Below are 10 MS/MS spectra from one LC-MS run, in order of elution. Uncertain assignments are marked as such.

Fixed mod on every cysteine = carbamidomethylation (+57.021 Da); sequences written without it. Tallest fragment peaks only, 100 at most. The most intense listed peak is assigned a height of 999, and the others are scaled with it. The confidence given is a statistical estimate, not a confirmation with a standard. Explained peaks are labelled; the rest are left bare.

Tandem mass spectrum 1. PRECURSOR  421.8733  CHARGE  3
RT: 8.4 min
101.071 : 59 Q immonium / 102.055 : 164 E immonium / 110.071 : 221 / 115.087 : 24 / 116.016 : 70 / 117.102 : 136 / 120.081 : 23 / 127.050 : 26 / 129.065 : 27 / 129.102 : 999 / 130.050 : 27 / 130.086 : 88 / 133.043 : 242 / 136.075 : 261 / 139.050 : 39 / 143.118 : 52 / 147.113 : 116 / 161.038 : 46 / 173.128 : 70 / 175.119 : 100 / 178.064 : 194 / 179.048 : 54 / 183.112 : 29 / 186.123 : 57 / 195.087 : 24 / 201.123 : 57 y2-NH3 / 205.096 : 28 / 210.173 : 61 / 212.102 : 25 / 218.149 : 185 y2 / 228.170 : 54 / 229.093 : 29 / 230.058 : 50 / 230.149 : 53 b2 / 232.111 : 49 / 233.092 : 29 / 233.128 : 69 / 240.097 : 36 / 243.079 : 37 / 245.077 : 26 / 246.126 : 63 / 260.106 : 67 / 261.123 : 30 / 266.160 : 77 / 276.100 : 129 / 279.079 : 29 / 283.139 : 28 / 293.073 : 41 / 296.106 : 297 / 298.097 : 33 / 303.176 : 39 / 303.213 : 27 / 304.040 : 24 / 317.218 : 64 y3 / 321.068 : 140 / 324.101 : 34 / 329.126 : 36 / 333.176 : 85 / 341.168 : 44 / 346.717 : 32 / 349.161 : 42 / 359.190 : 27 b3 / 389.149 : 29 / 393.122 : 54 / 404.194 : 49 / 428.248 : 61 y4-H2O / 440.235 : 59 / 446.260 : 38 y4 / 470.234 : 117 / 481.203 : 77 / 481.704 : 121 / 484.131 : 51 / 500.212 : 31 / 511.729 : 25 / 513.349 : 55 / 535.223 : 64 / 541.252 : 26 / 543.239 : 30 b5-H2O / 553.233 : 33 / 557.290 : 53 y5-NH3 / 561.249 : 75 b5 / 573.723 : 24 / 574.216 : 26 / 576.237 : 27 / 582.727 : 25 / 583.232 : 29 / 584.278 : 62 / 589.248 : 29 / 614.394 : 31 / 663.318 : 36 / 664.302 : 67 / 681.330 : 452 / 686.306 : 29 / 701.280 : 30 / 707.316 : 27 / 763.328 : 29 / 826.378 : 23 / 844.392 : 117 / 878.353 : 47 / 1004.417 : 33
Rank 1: TKESDEQEVKA
Conf.: 90%
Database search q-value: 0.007
Protein: HIV Tat-specific factor 1-like (LOC116301984, A0A6P8IJX9)
Measured neutral mass: 1262.598 Da

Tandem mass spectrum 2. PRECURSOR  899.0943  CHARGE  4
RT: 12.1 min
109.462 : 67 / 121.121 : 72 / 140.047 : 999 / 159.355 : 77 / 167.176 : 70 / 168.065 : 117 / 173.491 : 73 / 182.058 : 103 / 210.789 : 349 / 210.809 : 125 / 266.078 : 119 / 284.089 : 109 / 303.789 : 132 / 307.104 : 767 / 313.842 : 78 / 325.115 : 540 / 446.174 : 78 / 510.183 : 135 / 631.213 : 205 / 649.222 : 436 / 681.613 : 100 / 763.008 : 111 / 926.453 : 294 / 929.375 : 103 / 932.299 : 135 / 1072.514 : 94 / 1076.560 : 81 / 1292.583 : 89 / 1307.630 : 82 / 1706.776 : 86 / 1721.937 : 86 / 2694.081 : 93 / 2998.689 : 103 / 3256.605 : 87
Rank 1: unidentified
Measured neutral mass: 3592.348 Da

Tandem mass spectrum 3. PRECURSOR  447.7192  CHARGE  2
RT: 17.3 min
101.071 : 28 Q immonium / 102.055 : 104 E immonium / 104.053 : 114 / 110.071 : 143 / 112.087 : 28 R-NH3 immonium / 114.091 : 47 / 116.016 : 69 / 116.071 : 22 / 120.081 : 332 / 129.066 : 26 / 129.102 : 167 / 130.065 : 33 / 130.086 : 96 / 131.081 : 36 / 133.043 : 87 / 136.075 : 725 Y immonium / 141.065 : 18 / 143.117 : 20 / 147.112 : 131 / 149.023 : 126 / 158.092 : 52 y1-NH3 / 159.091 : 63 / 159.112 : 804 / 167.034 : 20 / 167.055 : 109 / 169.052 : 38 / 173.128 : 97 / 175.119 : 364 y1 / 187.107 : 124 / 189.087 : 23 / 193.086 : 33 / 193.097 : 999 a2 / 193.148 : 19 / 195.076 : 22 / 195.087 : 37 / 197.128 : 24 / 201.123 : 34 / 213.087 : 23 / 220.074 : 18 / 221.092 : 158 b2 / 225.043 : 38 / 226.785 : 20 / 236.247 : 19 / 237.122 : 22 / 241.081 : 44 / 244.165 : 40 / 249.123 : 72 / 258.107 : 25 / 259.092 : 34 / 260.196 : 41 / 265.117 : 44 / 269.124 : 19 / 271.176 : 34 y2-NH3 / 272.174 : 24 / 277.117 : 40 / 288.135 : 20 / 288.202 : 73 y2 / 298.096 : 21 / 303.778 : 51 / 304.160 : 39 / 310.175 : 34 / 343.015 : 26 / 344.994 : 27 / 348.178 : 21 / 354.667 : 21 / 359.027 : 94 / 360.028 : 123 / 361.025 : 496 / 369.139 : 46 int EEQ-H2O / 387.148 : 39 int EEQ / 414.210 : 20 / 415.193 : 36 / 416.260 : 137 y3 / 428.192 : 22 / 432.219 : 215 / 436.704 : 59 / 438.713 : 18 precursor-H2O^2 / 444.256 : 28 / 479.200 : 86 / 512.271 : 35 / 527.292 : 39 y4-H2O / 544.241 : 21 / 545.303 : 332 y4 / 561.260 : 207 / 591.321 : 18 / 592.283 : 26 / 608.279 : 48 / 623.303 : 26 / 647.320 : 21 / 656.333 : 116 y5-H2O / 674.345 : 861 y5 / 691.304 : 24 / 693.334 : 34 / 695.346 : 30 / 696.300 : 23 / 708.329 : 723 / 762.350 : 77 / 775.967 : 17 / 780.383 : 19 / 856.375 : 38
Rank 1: GYEEQIR
Conf.: 85%
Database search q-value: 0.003
Protein: Peptidyl-prolyl cis-trans isomerase (LOC116304952, A0A6P8IUJ7)
Measured neutral mass: 893.424 Da

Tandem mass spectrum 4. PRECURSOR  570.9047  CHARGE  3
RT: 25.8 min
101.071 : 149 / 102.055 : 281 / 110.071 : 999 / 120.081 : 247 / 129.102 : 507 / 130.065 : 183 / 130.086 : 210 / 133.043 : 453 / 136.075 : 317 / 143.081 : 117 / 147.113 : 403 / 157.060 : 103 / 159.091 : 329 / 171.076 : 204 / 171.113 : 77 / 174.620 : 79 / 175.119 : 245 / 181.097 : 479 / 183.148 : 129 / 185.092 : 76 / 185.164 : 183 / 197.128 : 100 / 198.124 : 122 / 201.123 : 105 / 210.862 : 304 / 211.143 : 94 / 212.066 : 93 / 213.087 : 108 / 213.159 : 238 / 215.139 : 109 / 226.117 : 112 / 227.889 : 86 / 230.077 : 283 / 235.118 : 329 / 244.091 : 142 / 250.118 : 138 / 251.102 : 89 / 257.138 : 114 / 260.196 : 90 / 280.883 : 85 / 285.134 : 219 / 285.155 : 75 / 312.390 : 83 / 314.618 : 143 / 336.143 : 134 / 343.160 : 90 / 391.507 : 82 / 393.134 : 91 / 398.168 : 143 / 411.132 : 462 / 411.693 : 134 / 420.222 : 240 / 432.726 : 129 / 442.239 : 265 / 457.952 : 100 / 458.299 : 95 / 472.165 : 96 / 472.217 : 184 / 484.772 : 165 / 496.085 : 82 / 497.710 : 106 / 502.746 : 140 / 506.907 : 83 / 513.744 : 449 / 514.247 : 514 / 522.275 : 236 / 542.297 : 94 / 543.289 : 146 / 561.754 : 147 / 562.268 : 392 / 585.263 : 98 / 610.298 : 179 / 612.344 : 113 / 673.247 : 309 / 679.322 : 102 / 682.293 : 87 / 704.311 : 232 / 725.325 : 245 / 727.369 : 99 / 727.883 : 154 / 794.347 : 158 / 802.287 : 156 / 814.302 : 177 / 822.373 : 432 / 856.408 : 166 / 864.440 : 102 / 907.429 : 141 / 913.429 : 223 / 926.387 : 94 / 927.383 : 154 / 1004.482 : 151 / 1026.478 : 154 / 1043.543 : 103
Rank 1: no confident match
Measured neutral mass: 1709.692 Da

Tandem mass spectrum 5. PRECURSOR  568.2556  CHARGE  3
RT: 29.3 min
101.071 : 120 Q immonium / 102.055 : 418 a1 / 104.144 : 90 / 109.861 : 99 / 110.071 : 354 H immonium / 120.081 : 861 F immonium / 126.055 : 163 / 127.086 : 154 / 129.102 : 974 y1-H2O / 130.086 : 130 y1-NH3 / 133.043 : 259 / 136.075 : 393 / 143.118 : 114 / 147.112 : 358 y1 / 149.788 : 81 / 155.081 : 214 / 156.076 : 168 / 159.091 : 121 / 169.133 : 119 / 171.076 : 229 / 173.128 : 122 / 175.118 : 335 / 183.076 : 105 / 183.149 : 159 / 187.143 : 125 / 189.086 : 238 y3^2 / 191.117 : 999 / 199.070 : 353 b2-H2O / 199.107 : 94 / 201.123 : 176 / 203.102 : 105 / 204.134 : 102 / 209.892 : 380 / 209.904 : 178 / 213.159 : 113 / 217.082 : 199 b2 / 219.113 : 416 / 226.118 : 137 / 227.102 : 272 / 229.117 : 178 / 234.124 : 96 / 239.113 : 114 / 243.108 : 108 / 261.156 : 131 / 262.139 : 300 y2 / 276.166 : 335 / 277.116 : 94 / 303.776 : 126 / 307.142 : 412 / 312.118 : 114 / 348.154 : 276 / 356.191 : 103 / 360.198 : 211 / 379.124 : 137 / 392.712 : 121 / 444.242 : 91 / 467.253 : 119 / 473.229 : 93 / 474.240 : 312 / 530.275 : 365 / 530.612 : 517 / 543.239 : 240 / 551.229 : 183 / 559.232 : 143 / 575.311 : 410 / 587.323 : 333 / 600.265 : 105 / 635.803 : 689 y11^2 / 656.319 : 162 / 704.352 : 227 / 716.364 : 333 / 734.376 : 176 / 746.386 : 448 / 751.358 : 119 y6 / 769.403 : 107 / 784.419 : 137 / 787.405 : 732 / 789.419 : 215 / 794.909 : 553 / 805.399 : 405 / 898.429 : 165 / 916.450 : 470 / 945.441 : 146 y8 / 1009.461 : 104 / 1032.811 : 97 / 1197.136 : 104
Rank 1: ESSEPEVGHFQVDDK
Conf.: 95%
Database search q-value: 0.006
Protein: Uncharacterized protein LOC116292248 (LOC116292248, A0A6P8HRW4)
Measured neutral mass: 1701.745 Da

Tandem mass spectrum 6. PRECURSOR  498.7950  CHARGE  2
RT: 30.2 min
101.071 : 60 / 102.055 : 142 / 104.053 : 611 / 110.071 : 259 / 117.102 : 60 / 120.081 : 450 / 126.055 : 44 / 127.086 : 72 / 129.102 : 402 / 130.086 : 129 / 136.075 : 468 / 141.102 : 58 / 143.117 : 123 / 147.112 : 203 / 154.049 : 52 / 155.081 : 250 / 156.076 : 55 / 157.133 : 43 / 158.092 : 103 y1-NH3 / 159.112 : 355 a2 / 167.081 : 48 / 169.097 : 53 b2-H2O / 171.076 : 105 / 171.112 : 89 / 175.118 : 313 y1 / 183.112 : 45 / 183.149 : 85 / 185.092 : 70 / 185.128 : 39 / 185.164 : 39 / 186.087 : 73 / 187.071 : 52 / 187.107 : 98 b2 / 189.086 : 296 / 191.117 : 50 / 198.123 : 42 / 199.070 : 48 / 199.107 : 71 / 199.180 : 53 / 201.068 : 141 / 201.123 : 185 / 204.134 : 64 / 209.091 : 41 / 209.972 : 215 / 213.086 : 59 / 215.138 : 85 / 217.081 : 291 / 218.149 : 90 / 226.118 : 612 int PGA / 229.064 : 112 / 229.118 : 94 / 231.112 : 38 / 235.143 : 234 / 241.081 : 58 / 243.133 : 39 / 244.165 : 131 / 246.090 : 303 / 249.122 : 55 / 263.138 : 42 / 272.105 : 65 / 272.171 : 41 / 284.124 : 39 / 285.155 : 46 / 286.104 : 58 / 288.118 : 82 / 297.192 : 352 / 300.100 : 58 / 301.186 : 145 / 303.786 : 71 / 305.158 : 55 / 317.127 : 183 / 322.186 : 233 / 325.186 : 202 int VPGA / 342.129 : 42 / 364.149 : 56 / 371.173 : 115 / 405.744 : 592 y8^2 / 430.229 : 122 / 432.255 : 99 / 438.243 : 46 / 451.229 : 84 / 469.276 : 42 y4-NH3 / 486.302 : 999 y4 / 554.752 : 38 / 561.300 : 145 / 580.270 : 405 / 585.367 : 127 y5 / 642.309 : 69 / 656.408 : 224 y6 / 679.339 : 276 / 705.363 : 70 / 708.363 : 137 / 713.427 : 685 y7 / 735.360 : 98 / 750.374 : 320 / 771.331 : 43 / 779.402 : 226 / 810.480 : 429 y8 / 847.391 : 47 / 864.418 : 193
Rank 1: SVPGAVPLTR
Conf.: 95%
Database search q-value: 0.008
Protein: Microtubule-associated protein 1B-like (LOC116297751, A0A6P8IAZ9)
Measured neutral mass: 995.575 Da
Probably mixed in: MNAVEEFR, charge 2, m/z 498.23; its peaks: 246.090 b2; 317.127 b3; 322.186 y2; 451.229 y3; 580.270 y4; 679.339 y5; 750.374 y6; 864.418 y7

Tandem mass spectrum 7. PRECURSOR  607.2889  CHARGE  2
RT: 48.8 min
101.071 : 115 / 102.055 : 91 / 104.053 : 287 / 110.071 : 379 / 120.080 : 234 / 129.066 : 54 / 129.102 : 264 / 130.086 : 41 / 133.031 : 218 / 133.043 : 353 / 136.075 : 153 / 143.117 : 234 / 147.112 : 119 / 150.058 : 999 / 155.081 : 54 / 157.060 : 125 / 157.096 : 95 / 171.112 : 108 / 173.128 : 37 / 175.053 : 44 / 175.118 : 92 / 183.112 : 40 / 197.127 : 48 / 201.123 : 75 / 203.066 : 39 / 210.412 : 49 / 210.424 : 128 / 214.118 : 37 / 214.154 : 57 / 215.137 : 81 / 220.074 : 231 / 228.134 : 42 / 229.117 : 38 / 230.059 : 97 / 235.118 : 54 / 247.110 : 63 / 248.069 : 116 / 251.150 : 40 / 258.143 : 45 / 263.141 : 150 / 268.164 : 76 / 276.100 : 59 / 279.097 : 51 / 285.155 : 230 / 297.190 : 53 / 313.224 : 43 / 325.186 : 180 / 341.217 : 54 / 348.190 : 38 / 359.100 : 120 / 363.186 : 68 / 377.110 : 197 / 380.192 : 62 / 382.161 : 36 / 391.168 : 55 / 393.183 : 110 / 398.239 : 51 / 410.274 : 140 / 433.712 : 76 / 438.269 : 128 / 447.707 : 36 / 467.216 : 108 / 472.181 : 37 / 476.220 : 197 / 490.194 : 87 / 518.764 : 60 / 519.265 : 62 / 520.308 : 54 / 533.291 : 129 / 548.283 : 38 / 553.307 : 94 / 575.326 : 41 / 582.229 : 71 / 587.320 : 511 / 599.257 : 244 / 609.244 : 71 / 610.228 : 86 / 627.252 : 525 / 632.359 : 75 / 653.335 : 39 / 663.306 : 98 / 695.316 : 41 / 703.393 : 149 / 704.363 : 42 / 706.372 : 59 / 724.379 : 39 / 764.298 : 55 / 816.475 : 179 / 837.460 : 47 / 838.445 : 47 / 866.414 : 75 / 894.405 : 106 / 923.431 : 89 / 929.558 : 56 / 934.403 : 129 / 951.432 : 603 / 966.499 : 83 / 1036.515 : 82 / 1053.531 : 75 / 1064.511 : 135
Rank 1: none found
Measured neutral mass: 1212.563 Da

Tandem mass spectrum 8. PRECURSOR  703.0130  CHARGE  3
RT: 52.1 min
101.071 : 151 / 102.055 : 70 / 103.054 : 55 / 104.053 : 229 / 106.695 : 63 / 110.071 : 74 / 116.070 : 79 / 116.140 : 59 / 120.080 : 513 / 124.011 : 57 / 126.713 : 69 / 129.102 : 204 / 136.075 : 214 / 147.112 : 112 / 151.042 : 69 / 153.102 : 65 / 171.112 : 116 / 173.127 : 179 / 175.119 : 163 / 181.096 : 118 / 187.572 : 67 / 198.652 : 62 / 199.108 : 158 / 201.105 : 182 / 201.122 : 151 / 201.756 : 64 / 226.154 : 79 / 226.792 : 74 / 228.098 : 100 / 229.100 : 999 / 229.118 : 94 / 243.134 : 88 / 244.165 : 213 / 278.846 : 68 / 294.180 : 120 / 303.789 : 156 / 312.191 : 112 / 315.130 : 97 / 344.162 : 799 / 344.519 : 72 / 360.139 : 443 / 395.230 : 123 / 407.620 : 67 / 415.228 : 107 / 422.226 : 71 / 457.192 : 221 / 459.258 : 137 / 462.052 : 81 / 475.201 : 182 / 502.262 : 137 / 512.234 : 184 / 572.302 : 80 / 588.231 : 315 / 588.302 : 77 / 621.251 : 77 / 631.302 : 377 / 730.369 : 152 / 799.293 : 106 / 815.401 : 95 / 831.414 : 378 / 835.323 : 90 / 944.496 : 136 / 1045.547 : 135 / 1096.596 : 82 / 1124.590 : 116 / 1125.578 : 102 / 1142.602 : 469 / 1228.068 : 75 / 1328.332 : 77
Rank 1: no peptide assigned
Measured neutral mass: 2106.017 Da

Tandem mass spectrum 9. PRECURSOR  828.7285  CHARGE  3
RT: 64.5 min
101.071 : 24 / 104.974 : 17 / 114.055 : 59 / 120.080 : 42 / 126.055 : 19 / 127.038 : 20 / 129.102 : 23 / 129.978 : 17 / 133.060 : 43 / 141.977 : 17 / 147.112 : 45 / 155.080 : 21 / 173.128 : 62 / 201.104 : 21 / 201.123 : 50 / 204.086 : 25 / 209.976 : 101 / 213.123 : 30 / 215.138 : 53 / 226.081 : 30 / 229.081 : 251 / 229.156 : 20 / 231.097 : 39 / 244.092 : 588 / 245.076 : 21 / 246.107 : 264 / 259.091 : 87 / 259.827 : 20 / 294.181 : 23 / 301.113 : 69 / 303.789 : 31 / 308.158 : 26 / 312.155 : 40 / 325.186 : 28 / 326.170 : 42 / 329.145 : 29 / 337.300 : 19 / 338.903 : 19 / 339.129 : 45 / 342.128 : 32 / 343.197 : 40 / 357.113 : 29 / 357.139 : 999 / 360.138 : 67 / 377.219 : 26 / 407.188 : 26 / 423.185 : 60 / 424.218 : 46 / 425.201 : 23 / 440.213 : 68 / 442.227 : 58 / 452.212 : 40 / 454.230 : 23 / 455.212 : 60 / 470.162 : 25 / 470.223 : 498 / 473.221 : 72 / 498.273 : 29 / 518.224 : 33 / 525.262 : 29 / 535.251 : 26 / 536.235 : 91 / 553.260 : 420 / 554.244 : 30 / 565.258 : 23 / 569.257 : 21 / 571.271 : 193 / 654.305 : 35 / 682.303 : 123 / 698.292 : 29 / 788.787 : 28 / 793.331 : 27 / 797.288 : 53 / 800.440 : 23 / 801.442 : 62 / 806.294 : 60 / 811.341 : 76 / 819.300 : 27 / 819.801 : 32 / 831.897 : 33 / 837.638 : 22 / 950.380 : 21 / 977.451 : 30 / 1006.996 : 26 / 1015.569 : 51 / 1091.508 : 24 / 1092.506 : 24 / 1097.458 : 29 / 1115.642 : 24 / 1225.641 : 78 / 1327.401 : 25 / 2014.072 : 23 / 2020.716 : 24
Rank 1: unassigned
Measured neutral mass: 2483.164 Da

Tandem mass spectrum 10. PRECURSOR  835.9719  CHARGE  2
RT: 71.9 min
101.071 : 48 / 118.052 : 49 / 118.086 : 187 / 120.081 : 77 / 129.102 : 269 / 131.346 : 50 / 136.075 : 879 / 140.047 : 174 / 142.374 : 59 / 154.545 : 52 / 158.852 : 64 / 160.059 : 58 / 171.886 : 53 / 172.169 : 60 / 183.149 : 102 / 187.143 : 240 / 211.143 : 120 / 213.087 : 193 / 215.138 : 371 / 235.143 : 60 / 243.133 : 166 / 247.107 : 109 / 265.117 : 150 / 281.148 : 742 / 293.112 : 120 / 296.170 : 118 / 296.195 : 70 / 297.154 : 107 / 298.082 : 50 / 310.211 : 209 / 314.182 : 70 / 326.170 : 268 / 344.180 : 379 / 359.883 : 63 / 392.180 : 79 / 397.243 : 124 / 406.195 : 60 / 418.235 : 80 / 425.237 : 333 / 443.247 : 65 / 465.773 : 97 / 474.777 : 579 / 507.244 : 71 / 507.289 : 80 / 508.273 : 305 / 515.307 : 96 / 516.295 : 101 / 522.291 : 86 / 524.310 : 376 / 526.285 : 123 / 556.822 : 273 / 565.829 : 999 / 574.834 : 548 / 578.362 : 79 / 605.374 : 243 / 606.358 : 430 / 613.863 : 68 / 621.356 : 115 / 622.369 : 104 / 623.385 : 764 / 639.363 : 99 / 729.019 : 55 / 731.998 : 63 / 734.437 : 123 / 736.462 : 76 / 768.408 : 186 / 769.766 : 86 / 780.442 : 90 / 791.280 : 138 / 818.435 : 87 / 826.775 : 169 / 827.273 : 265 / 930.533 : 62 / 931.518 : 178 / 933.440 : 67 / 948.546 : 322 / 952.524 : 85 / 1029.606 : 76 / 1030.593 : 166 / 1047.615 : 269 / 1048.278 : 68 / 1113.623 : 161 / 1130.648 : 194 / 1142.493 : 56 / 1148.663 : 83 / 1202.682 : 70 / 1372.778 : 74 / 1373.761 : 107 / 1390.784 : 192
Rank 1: no reliable match
Measured neutral mass: 1669.929 Da

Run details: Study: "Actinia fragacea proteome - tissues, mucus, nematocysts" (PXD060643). The sample originates from Actinia fragacea. Recorded for this sample: extract: SDT buffer protein extract, trypsin digest. The proteins had been digested by trypsin. Fragmentation: HCD; instrument: Q Exactive HF.